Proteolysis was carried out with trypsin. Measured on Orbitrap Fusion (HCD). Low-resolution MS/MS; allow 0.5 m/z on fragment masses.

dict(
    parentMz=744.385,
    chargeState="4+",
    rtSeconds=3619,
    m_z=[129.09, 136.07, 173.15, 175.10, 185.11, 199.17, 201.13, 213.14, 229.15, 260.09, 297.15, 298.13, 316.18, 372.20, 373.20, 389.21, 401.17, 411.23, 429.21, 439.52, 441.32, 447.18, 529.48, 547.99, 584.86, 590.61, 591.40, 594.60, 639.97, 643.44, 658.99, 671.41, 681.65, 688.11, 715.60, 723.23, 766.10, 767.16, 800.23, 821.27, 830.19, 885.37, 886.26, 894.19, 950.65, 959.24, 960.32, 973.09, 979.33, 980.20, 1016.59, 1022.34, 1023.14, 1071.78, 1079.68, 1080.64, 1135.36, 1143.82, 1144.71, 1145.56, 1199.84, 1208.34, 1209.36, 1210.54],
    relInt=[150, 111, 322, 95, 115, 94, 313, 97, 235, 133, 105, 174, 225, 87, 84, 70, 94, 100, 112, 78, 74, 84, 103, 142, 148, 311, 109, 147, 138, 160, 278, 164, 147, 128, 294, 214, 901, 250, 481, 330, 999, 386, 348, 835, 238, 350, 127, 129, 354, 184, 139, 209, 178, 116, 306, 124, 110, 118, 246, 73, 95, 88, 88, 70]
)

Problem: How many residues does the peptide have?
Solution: A total of 26 residues.

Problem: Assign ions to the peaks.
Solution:
ion	m/z
y2	260.09
y12^2	715.60
y13^2	766.10
y15^2	894.19
y16^2	950.65
y17^2	979.33
y19^2	1079.68
y21^2	1208.34
b2	229.15
b3	316.18
b4	429.21
b13^2	723.23
y1-H2O	129.09
b3-H2O	298.13
b4-H2O	411.23
a2	201.13
y11^2 or b12^2	658.99
y14^2 or b15^2	830.19

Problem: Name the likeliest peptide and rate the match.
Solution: IDSLMQENSGLQQTLESVRAEKEQLK
Match probability: 99%
Competing matches: nothing close